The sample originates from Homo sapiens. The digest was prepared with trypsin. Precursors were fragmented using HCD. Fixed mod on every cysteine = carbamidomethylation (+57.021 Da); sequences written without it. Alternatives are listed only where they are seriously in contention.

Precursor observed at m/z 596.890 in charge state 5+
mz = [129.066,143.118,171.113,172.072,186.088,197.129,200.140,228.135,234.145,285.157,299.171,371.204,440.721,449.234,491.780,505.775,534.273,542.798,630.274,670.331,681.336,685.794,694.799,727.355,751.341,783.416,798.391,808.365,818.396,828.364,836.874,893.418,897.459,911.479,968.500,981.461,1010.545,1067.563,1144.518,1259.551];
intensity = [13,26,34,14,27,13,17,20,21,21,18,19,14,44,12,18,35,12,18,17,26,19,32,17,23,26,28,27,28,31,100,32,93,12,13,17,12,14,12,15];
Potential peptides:
1. VAAAHGYLNLGQIGNLEDYYHFYHSK: fairly high, 90%
Mods: none
Theoretical neutral mass: 2979.4304 Da
Matched intensity: 88%
Bond coverage: 19 of 25
From protein: Proprotein convertase subtilisin/kexin type 6 (PCSK6, P29122)
Taxon: Homo sapiens
Observed mass: 2979.414 Da
Fragment assignments: {"a2": 143.118, "b2": 171.113, "GN internal": 172.072, "GQ internal": 186.088, "LN-CO internal": 200.140, "LN internal": 228.135, "y2": 234.145, "NLG internal": 285.157, "LGQ internal": 299.171, "y3": 371.204, "b9-NH3++": 440.721, "b9++": 449.234, "b10++": 505.775, "y4": 534.273, "y9++": 630.274, "b7": 670.331, "y5": 681.336, "y10-H2O++": 685.794, "y10++": 694.799, "y11++": 751.341, "b8": 783.416, "y12++": 808.365, "y6": 818.396, "y13-NH3++": 828.364, "y13++": 836.874, "y14++": 893.418, "b9": 897.459, "y7": 981.461, "b10": 1010.545, "b11": 1067.563, "y8": 1144.518, "y9": 1259.551}